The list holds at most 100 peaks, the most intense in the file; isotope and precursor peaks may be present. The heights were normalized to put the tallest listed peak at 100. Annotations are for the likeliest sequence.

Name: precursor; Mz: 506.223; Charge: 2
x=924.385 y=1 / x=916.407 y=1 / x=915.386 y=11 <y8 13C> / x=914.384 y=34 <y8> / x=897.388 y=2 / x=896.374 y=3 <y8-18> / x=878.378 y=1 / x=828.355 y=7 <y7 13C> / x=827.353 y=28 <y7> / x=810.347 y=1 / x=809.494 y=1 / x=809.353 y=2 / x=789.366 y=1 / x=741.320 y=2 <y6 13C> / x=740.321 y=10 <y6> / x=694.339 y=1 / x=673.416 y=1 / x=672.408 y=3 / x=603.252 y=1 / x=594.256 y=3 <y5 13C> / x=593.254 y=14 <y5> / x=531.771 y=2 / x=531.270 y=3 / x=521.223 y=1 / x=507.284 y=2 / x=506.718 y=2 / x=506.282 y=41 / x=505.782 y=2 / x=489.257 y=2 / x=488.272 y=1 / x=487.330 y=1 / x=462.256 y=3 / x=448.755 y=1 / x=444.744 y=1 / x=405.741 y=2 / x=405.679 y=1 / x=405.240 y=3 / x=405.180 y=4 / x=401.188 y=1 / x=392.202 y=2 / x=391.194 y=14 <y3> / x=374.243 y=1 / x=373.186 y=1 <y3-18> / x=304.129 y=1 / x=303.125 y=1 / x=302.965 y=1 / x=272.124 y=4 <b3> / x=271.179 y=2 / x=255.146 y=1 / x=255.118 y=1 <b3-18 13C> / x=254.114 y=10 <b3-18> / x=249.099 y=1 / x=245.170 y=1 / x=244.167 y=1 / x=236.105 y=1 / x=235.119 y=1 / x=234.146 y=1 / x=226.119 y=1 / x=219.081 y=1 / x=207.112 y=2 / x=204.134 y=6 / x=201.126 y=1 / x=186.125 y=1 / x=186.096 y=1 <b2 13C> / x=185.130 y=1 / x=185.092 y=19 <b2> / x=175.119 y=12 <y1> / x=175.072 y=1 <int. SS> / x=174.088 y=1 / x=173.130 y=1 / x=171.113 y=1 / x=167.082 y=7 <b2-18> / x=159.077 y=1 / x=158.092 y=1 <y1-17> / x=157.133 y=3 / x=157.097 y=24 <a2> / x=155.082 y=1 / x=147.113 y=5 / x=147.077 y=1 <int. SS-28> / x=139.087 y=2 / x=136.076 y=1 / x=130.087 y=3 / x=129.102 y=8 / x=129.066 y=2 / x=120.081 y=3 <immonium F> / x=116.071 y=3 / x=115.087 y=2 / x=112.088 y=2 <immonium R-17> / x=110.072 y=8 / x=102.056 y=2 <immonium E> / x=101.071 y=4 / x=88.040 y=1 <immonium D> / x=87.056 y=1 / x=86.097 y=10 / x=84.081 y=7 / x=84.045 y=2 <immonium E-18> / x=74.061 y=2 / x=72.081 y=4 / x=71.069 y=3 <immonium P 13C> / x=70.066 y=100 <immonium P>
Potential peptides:
1) PSSFSDSER - almost certain
Mods: none; Bond coverage: 6 of 8; Protein: LEM domain-containing protein 2 (LEMD2, Q8NC56); Species: Homo sapiens; Neutral mass: 1010.431 Da; Order not fixed by the main ion series: S5-D6, S7-E8

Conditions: Sample species: Homo sapiens. Sample conditions: material: high-grade serous ovarian tumour tissue; clinical group: high-grade serous ovarian cancer. Protein cleavage by trypsin. Which fragmentation method? HCD.